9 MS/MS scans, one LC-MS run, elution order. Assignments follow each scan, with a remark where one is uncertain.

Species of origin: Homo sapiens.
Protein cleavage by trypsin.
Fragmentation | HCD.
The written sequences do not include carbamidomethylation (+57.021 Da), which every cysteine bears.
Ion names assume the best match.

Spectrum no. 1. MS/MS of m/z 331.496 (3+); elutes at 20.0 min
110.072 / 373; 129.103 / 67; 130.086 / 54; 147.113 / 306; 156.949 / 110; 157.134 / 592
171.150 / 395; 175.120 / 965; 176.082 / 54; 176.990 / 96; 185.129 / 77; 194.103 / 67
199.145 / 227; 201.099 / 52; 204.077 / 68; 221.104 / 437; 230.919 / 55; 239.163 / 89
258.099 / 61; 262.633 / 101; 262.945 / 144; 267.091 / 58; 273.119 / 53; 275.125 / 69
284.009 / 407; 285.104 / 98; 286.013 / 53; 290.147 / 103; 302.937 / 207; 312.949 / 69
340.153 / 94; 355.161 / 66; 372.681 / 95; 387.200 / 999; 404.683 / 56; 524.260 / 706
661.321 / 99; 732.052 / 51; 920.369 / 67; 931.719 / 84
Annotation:
- H immonium, 110.072
- a2, 157.134
- y1, 175.120
- b2, 185.129
- y3^2, 194.103
- y4^2, 262.633
- y2-NH3, 273.119
- int. HH, 275.125
- int. M[+15.9949]H, 285.104
- y2, 290.147
- y6-CH4SO^2, 372.681
- y3, 387.200
- y6^2, 404.683
- y4, 524.260
- y5, 661.321
Likeliest peptide: ALM[+15.9949]HHPDR, probability 0.99
Chemical formula: C41H65N15O12S
Share of listed intensity explained: 57%

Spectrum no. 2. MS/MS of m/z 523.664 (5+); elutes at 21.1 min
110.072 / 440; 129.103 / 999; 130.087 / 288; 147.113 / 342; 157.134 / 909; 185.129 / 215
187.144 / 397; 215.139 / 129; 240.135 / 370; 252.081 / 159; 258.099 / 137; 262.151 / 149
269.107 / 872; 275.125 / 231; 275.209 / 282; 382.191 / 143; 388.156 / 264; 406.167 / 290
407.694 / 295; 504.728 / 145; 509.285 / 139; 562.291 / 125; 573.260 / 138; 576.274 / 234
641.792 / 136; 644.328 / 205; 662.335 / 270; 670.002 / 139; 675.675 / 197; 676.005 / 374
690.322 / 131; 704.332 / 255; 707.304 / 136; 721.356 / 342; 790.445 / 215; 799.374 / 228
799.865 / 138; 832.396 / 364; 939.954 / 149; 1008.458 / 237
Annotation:
- H immonium, 110.072
- y1-H2O, 129.103
- y1-NH3, 130.087
- y1, 147.113
- a2, 157.134
- b2, 185.129
- y2, 275.209
- int. LMH, 382.191
- int. MHH, 406.167
- y8^2, 509.285
- y5-H2O, 644.328
- y5, 662.335
- y18^3, 675.675
- y18^3 13C, 676.005
- b13-H2O^2, 690.322
- y19^3, 721.356
- y6, 790.445
- b15^2, 799.374
Likeliest peptide: ALMHHPDRHSGASAEVQKEEEKK, probability 0.90
Chemical formula: C109H176N36O37S
Share of listed intensity explained: 54%

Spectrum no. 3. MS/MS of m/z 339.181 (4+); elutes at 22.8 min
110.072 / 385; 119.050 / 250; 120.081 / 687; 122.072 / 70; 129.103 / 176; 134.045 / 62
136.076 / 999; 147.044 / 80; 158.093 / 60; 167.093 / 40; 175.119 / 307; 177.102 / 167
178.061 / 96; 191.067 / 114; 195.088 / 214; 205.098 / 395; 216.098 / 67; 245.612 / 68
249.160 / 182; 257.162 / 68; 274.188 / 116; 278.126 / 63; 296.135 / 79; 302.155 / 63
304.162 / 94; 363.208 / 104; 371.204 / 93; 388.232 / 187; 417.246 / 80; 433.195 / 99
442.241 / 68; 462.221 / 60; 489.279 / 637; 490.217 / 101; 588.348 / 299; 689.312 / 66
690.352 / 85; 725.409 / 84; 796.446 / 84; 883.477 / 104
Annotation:
- H immonium, 110.072
- Y immonium, 136.076
- y1-NH3, 158.093
- int. GH-CO, 167.093
- y1, 175.119
- int. GH, 195.088
- int. TN, 216.098
- a2, 249.160
- y2-NH3, 257.162
- y2, 274.188
- int. HSA-H2O, 278.126
- int. HSA, 296.135
- y6^2, 363.208
- y3-NH3, 371.204
- y3, 388.232
- int. HSAH, 433.195
- y8^2, 442.241
- y4, 489.279
- y5, 588.348
- y6, 725.409
- y7, 796.446
- y8, 883.477
Likeliest peptide: YIGHSAHVTNVR, probability 0.99
Chemical formula: C59H92N20O17
Share of listed intensity explained: 61%

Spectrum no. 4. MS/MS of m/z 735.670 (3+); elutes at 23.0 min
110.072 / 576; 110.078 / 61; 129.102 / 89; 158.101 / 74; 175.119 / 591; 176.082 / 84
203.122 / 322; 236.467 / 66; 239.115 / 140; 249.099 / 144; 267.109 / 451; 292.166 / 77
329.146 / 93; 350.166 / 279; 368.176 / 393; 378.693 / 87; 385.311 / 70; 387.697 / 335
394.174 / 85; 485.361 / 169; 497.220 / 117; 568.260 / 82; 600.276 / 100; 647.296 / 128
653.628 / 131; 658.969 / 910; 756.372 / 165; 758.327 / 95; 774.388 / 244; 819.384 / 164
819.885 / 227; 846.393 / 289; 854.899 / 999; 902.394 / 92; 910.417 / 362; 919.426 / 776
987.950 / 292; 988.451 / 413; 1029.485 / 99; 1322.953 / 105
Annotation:
- H immonium, 110.072
- y1, 175.119
- a2, 203.122
- int. HE-CO, 239.115
- int. HE-H2O, 249.099
- int. HE, 267.109
- int. YK, 292.166
- int. AEQ, 329.146
- b3-H2O, 350.166
- b3, 368.176
- y6-H2O^2, 378.693
- y6^2, 387.697
- b4, 497.220
- b5, 568.260
- y16^3, 658.969
- y6-H2O, 756.372
- y6, 774.388
- y13^2, 819.384
- y13^2 13C, 819.885
- y14-NH3^2, 846.393
- y14^2, 854.899
- y15-H2O^2, 910.417
- y15^2, 919.426
- y16^2, 987.950
- y16^2 13C, 988.451
Likeliest peptide: MVHEAEQYKAEDEAQRDR, probability 0.90
Chemical formula: C90H141N29O34S
Share of listed intensity explained: 85%

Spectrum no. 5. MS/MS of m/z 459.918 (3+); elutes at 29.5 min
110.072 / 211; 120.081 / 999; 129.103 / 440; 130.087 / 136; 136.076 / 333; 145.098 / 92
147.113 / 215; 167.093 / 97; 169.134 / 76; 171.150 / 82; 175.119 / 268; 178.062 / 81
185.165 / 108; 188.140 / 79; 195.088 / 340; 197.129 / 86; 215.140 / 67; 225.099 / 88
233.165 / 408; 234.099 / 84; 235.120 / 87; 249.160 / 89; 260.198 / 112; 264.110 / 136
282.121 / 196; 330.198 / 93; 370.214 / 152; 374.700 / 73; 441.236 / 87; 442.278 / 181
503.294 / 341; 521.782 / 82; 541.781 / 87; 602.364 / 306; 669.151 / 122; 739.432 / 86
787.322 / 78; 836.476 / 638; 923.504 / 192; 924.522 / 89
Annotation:
- H immonium, 110.072
- F immonium, 120.081
- int. GH-CO, 167.093
- y1, 175.119
- int. GH, 195.088
- int. HS, 225.099
- a2, 233.165
- int. PH, 235.120
- int. GHS-H2O, 264.110
- int. GHS, 282.121
- y6^2, 370.214
- y4, 503.294
- y9-H2O^2, 521.782
- y5, 602.364
- y7, 836.476
- y8, 923.504
Likeliest peptide: FLGHSPHVTNIR, probability 0.99
Chemical formula: C62H96N20O16
Share of listed intensity explained: 60%

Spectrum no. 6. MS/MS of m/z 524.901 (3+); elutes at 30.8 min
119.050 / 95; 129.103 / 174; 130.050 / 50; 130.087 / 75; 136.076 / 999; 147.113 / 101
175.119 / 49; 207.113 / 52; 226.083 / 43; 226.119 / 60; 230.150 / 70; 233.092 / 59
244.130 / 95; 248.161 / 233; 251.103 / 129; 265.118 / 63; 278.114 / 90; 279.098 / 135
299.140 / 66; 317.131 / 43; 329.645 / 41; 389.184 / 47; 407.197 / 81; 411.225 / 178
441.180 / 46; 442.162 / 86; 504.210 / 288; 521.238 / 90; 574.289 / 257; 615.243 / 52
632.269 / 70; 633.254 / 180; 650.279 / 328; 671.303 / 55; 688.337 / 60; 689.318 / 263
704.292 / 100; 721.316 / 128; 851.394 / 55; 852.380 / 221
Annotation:
- y1-H2O, 129.103
- y1-NH3, 130.087
- Y immonium, 136.076
- y1, 147.113
- b2-H2O, 226.119
- y2-H2O, 230.150
- b2, 244.130
- y2, 248.161
- int. DY-CO, 251.103
- int. YT, 265.118
- int. YN, 278.114
- int. DY, 279.098
- b5-NH3^2, 317.131
- b3-H2O, 389.184
- b3, 407.197
- y3, 411.225
- int. YN[+0.9840]Y, 442.162
- b4-NH3, 504.210
- b4, 521.238
- y4, 574.289
- b5-H2O, 632.269
- b5-NH3, 633.254
- b5, 650.279
- y5-H2O, 671.303
- y5, 689.318
- b6-NH3, 704.292
- b6, 721.316
- y6, 852.380
Likeliest peptide: KDYNEAYN[+0.9840]YYTK, probability 0.98
Chemical formula: C72H97N15O25
Share of listed intensity explained: 87%

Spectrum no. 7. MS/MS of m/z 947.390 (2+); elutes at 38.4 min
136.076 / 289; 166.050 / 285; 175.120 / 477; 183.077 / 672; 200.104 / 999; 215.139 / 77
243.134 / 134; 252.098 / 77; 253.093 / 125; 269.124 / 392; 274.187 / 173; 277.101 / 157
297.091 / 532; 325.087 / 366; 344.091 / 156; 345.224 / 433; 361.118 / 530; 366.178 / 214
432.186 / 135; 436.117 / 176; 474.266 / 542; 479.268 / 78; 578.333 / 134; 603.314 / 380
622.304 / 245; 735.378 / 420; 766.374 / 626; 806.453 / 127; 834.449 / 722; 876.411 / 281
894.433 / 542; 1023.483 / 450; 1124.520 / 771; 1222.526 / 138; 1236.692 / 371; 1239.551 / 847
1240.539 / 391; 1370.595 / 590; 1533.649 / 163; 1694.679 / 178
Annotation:
- Y immonium, 136.076
- y1, 175.120
- b2-NH3, 183.077
- b2, 200.104
- y2, 274.187
- y3, 345.224
- y4, 474.266
- y5, 603.314
- y6, 766.374
- y7-H2O, 876.411
- y7, 894.433
- y8, 1023.483
- y9, 1124.520
- y10-NH3, 1222.526
- y10, 1239.551
- y11, 1370.595
- y12, 1533.649
Likeliest peptide: AQCYMDTEQYEEAVR via the M+1 peak, probability 0.55; alternatively AQ[+0.9840]CYMDTEQYEEAVR, probability 0.35
A deamidated peptide is hard to tell from a heavier isotope of the unmodified one.

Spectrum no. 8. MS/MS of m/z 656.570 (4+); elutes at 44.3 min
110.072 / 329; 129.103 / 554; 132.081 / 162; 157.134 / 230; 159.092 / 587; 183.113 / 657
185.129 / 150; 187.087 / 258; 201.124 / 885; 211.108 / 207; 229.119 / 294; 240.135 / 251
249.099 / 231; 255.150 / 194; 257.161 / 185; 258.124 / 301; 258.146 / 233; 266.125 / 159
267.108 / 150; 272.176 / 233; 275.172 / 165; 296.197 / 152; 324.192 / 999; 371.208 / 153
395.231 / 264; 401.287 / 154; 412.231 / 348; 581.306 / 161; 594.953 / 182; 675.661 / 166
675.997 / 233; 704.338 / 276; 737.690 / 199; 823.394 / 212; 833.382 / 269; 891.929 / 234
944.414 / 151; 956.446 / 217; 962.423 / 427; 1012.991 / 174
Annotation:
- H immonium, 110.072
- y1-H2O, 129.103
- int. LA-CO, 157.134
- W immonium, 159.092
- int. LA, 185.129
- a2, 201.124
- b2-H2O, 211.108
- b2, 229.119
- int. EH-H2O, 249.099
- y2-H2O, 257.161
- int. AW, 258.124
- y2-NH3, 258.146
- int. HQ, 266.125
- int. EH, 267.108
- y2, 275.172
- b3-H2O, 324.192
- int. LAW, 371.208
- b4-H2O, 395.231
- y3, 412.231
- b5-H2O, 581.306
- y14^3, 594.953
- y16^3, 675.661
- y16^3 13C, 675.997
- y5, 704.338
- y17^3, 737.690
- y13^2, 823.394
- y6, 833.382
- y14^2, 891.929
- y7-H2O, 944.414
- y15^2, 956.446
- y7, 962.423
- y16^2, 1012.991
Likeliest peptide: EVLAWLEHNQLAEKEEYEHQK, probability 0.90
Chemical formula: C117H175N31O38
Share of listed intensity explained: 82%

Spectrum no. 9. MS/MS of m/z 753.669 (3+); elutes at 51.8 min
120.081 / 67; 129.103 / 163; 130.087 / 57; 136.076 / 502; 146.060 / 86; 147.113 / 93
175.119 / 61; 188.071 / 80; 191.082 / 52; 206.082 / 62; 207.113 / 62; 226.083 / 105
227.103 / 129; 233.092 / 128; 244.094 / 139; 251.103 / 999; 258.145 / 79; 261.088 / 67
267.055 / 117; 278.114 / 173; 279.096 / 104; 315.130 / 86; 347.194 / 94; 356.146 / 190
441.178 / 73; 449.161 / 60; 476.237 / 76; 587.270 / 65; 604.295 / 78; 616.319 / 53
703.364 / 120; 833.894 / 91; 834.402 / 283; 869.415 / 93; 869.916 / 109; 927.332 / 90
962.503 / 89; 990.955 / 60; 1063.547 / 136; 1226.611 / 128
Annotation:
- y1-H2O, 129.103
- y1-NH3, 130.087
- Y immonium, 136.076
- y1, 147.113
- int. NE-H2O, 226.083
- int. NE, 244.094
- a2, 251.103
- b2-H2O, 261.088
- b2, 279.096
- y13^2, 833.894
- y7, 834.402
- y14^2, 869.415
- y14^2 13C, 869.916
- y8, 962.503
- y16^2, 990.955
- y9, 1063.547
- y10, 1226.611
Likeliest peptide: DYNEAYNYYTKAIDMCPK, probability 0.90
Chemical formula: C100H143N23O33S2
Share of listed intensity explained: 61%